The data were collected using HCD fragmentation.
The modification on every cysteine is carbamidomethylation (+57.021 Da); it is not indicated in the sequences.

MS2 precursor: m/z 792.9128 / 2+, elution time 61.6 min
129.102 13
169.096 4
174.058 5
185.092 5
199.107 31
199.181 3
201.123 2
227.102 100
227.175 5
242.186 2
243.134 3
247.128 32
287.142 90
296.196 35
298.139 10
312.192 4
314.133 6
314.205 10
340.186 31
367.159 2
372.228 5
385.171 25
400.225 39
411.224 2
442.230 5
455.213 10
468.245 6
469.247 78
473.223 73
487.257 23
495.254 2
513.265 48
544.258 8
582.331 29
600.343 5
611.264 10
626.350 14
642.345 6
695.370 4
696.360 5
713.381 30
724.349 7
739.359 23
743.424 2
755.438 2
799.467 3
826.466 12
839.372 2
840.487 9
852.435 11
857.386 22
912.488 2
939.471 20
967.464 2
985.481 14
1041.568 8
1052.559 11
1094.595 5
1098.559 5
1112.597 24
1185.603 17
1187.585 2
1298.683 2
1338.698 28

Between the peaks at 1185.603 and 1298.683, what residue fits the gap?
The residue mass of leucine or isoleucine (L/I) is 113.084, which matches the gap of 113.080.

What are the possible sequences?
  [Acetyl]-MLLSLKPSEAPELD (prob. 99%)

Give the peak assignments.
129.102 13 unassigned
169.096 4 AP internal
174.058 5 b(1)
185.092 5 PS internal
199.107 31 PE-28 internal
199.181 3 LL-28 internal
201.123 2 LS internal
227.102 100 PE internal
227.175 5 LL internal
242.186 2 LK internal
243.134 3 EL internal
247.128 32 y(2)
287.142 90 b(2)
296.196 35 LLS-18 internal
298.139 10 EAP internal
312.192 4 unassigned
314.133 6 PSE internal
314.205 10 LLS internal
340.186 31 PEL internal
367.159 2 unassigned
372.228 5 a(3)
385.171 25 PSEA internal
400.225 39 b(3)
411.224 2 APEL internal
442.230 5 KPSE internal
455.213 10 y(4)-18
468.245 6 unassigned
469.247 78 b(4)-18
473.223 73 y(4)
487.257 23 b(4)
495.254 2 unassigned
513.265 48 unassigned
544.258 8 y(5)
582.331 29 b(5)-18
600.343 5 b(5)
611.264 10 PSEAPE internal
626.350 14 unassigned
642.345 6 unassigned
695.370 4 unassigned
696.360 5 unassigned
713.381 30 unassigned
724.349 7 unassigned
739.359 23 unassigned
743.424 2 unassigned
755.438 2 unassigned
799.467 3 unassigned
826.466 12 unassigned
839.372 2 y(8)-18
840.487 9 unassigned
852.435 11 unassigned
857.386 22 y(8)
912.488 2 unassigned
939.471 20 unassigned
967.464 2 y(9)-18
985.481 14 y(9)
1041.568 8 b(9)
1052.559 11 unassigned
1094.595 5 b(10)-18
1098.559 5 y(10)
1112.597 24 b(10)
1185.603 17 y(11)
1187.585 2 unassigned
1298.683 2 y(12)
1338.698 28 b(12)